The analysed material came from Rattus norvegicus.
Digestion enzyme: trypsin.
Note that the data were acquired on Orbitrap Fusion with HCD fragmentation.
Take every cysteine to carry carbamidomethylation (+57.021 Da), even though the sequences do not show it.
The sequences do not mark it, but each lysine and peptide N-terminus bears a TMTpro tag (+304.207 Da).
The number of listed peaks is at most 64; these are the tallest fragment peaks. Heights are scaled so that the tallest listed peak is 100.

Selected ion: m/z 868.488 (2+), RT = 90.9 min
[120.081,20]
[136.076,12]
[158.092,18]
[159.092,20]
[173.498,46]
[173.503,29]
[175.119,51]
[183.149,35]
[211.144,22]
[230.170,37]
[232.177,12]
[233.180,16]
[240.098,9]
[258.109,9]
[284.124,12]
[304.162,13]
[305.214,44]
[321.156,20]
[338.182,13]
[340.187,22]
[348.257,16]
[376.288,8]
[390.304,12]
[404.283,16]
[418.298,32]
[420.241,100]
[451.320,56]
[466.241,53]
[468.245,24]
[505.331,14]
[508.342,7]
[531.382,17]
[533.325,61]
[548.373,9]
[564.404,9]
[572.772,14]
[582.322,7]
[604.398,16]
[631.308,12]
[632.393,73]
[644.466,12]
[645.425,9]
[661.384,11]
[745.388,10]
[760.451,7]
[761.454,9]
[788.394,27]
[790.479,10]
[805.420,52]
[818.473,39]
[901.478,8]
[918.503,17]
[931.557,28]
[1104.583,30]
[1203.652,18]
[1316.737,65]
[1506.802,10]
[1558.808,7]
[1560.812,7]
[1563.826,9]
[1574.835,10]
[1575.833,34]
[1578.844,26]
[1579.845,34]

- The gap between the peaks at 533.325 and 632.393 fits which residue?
  With a residue mass of 99.068, valine (V) matches the gap of 99.068.

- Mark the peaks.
  Imm-Y 136.076 | y1-NH3 158.092 | Imm-W 159.092 | y1 175.119 | internal-LP-CO 183.149 | internal-LP 211.144 | internal-EQ-H2O 240.098 | internal-EQ 258.109 | whole tag 305.214 | y2-NH3 321.156 | y2 338.182 | internal-PIE 340.187 | b1 420.241 | y3 466.241 | internal-PIEQ 468.245 | a2 505.331 | b2 533.325 | a3 604.398 | internal-PIEQY 631.308 | b3 632.393 | y6-NH3 788.394 | a4 790.479 | y6 805.420 | b4 818.473 | y7-NH3 901.478 | y7 918.503 | b5 931.557 | y8 1104.583 | y9 1203.652 | y10 1316.737

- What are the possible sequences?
  1. DLVWLPIEQYR (99%)

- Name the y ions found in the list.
  y1, y2, y3, y6, y7, y8, y9 and y10.

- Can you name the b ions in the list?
  b1, b2, b3, b4 and b5.

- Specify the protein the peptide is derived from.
  Autophagy related 2B (Atg2b, F1MAF8), residues 1904 to 1914; it is shared, with other genes numbering 2.

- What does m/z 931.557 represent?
  You are looking at b5 at m/z 931.557, which corresponds to the first 5 residues (DLVWL), charge 1+.